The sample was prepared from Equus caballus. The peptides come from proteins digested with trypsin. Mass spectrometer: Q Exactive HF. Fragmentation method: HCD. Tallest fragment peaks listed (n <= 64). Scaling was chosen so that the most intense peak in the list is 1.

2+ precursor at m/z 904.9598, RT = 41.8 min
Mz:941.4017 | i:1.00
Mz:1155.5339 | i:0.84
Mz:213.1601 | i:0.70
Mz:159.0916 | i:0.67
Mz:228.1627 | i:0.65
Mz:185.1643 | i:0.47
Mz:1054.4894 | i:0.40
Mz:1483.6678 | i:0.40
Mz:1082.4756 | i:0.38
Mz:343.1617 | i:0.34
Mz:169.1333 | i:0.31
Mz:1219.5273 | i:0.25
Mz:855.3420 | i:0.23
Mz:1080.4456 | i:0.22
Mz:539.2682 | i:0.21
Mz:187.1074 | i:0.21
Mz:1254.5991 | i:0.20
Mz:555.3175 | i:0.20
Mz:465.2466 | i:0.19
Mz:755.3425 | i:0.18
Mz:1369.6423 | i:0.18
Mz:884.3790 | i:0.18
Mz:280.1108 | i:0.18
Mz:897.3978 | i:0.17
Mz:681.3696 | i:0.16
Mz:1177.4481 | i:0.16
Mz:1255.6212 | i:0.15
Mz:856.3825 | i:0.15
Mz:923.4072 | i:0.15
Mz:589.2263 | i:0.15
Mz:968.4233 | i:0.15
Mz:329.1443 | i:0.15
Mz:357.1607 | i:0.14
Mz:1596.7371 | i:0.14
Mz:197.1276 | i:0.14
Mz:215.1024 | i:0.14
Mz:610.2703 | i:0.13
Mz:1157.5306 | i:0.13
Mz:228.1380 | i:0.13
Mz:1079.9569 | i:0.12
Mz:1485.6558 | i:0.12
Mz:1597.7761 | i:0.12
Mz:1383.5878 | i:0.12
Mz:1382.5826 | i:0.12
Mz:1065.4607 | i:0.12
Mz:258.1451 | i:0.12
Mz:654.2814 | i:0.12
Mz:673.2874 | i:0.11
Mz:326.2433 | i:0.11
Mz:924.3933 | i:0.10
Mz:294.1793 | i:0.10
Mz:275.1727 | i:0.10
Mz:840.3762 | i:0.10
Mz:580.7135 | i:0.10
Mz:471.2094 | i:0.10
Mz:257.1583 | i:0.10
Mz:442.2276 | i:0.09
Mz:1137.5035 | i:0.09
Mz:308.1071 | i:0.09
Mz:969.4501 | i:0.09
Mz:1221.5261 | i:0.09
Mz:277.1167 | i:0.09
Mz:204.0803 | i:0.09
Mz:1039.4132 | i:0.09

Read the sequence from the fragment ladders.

With m/z 904.9598 and charge 2+, the precursor has a neutral mass of 1807.905 Da.

y ions read from the C-terminal end; the starting point is water plus a proton (19.018):
y2 294.1793: +275.1615 = perhaps F + K (order unknown)
y4 539.2682: +245.0889 = perhaps M + N (order unknown)
y5 654.2814: +115.0132 = D
y6 755.3425: +101.0611 = T
y7 884.3790: +129.0365 = E
y8 941.4017: +57.0227 = G
y9 1054.4894: +113.0877 = L/I
y10 1155.5339: +101.0445 = T
y11 1254.5991: +99.0652 = V
y12 1369.6423: +115.0432 = D
y13 1483.6678: +114.0255 = N
y14 1596.7371: +113.0693 = L/I
Last y -> MH+ (whole peptide): 212.18 = a gap that this step does not resolve

Here is the b series, read from the N-terminus and starting from a proton (1.007):
b2 213.1601: +212.1528 = perhaps L/I + V (order unknown)
b3 326.2433: +113.0832 = L/I
b5 555.3175: +229.0742 = perhaps D + N (order unknown)

Reading, N- to C-terminus: {212.1528}LNDVTLGETD{245.0889}{275.1615} (unresolved stretches are given as masses). Each L may be isoleucine.

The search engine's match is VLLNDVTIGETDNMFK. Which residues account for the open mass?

212.1528 = VL (calculated 212.152)
245.0889 = NM (calculated 245.083)
275.1615 = FK (calculated 275.163)
Its calculated mass is 1807.903 Da, and the precursor gives 1807.905.

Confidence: secure
Fragment matches:
185.1643: a2
187.1074: internal DV-CO
213.1601: b2
215.1024: internal DV
294.1793: y2
326.2433: b3
329.1443: internal NDV
343.1617: internal LND
442.2276: internal LNDV
471.2094: y8++
539.2682: y4
555.3175: b5
654.2814: y5
755.3425: y6
884.3790: y7
923.4072: y8-H2O
924.3933: y8-NH3
941.4017: y8
1054.4894: y9
1137.5035: y10-H2O
1155.5339: y10
1254.5991: y11
1369.6423: y12
1483.6678: y13
1596.7371: y14